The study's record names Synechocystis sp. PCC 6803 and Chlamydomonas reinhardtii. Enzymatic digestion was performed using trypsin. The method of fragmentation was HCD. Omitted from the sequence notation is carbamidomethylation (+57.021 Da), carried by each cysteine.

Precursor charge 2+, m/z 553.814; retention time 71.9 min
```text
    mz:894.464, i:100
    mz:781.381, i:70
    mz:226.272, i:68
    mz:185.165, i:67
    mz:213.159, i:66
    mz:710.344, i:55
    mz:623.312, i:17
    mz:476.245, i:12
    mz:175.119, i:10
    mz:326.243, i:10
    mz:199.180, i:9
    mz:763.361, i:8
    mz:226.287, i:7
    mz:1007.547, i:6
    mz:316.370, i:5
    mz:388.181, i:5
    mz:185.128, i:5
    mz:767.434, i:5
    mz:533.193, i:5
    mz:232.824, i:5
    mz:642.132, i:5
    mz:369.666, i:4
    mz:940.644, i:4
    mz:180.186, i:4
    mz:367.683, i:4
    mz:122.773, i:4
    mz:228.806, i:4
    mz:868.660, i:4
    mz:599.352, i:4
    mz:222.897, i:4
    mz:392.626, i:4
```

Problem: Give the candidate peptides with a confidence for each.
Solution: VLLASFATER (confidence 0.99)

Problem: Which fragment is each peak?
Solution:
175.119	y1 +R
476.245	y4 +ATE
623.312	y5 +F
710.344	y6 +S
781.381	y7 +A
894.464	y8 +L
1007.547	y9 +L
213.159	b2 +VL
326.243	b3 +L
388.181	y3-NH3
185.165	a2
185.128	LA internal

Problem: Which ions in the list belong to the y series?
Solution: y1, y4, y5, y6, y7, y8 and y9.